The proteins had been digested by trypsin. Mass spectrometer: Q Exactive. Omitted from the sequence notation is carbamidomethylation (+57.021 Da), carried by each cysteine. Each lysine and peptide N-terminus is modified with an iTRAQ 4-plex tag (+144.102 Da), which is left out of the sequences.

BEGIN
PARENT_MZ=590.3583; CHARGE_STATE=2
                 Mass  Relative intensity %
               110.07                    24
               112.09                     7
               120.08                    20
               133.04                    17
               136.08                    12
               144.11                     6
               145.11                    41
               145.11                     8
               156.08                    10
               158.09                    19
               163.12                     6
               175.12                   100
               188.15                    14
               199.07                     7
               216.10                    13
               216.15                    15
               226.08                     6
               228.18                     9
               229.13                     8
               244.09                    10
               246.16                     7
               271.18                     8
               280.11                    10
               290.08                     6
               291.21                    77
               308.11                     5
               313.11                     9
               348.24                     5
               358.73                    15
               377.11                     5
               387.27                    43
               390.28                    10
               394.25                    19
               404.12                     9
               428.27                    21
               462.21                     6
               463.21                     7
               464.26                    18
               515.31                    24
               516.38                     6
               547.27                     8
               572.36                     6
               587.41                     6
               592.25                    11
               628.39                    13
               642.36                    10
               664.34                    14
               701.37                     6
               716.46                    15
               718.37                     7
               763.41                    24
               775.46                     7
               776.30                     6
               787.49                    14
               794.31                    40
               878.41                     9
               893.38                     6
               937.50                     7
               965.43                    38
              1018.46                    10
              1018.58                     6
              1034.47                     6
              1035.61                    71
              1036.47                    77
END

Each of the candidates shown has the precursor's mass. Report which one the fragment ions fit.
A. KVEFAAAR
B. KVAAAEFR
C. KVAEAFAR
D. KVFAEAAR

Answer: C, KVAEAFAR.

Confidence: confident
Fragment matches: imm R-NH3 at 112.09 | imm F at 120.08 | tag ion at 145.11 | y1-NH3 at 158.09 | y1 at 175.12 | y2-NH3 at 229.13 | y2 at 246.16 | b4++ at 358.73 | b5++ at 394.25 | y4 at 464.26 | b2 at 516.38 | b3 at 587.41 | y6 at 664.34 | b4 at 716.46 | y7 at 763.41 | b5 at 787.49